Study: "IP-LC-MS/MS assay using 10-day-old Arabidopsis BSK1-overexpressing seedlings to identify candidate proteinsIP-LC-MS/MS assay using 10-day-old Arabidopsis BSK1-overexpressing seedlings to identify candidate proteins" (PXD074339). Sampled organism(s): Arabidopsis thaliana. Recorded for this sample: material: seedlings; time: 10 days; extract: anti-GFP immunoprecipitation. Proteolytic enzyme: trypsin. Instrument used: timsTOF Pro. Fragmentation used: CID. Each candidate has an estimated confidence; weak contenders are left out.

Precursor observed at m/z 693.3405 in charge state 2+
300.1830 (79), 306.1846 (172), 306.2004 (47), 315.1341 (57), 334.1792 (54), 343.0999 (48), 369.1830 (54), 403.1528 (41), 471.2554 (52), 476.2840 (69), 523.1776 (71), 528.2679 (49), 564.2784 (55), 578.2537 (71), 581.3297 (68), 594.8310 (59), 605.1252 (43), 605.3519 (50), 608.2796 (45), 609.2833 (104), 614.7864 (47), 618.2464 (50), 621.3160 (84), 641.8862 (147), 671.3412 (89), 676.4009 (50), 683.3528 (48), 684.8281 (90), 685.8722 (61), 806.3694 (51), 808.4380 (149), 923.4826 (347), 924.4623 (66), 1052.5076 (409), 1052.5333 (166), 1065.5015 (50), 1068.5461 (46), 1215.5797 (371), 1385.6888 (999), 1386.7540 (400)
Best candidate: (cam)-LYEDDINKYR, 0.30
Observed mass: 1384.666 Da
Annotated peaks:
306.1846,a2
334.1792,b2
578.2537,b4
608.2796,y9 2+
684.8281,prec-NH3 2+
806.3694,b6
808.4380,y6
923.4826,y7
1052.5076,y8
1215.5797,y9
1385.6888,prec